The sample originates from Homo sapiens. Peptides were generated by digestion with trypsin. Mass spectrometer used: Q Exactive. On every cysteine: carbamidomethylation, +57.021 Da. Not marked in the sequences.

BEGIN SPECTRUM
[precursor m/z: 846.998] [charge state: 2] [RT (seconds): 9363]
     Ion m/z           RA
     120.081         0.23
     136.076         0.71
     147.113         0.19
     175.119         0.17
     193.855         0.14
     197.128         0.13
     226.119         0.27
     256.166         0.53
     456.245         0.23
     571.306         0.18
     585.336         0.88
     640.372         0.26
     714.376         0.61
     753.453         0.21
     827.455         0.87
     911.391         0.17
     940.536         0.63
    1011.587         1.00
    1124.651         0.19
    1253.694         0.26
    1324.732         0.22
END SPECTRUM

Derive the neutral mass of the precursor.
1691.981 Da, from (m/z − 1.00728) × 2.

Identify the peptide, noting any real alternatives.
AALLAELALLEPEALR
Certainty: 0.99
Other candidates: -

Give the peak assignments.
1011.587,y9
585.336,y5
827.455,y7
940.536,y8
714.376,y6
256.166,b3
1253.694,y11
1324.732,y12
753.453,b8
1124.651,y10
175.119,y1

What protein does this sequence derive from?
UDP-N-acetylhexosamine pyrophosphorylase-like protein 1 (UAP1L1, Q3KQV9), residues 32 to 47.

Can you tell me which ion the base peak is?
At m/z 1011.587 the ion is y9, which denotes the last 9 residues (ALLEPEALR), charge 1+.